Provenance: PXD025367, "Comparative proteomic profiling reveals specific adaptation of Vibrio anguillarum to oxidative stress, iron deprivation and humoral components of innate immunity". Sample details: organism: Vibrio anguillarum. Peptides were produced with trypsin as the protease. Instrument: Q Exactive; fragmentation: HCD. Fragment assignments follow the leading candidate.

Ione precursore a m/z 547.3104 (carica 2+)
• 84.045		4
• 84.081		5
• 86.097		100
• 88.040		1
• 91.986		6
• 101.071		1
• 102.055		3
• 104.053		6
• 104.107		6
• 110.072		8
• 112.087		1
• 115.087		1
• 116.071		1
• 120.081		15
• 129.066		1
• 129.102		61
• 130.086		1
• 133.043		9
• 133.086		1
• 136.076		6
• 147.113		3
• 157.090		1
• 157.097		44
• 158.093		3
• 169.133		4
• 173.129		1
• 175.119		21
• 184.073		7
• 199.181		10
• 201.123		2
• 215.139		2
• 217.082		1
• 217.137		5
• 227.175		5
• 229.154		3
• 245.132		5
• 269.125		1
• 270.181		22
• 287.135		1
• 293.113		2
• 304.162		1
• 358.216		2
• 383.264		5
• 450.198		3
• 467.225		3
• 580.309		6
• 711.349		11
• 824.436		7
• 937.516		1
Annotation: imm(L/I) at 86.097; a1 at 129.102; b1 at 157.097; b2 at 270.181; y1 at 175.119; y5 at 711.349; int(II-CO) at 199.181; y6 at 824.436; y4 at 580.309; imm(M) at 104.053; imm(Y) at 136.076; int(II) at 227.175; int(IM) at 245.132; int(IM-CO) at 217.137; b3 at 383.264; imm(E-H2O) at 84.045; y3 at 467.225; y1-NH3 at 158.093; imm(E) at 102.055; y3-NH3 at 450.198; int(IIM) at 358.216; int(YE) at 293.113; y2-NH3 at 287.135; y2 at 304.162; imm(R-NH3) at 112.087; y7 at 937.516
Call: (carb)-IIIMLYER
Assignment confidence: very likely, 90%
Chemical formula: C50H84N12O13S
Theoretical neutral mass: 1092.6002 Da
Mass error: +5.6 ppm
Intensity explained: 80%
Residues whose order the peaks leave open: none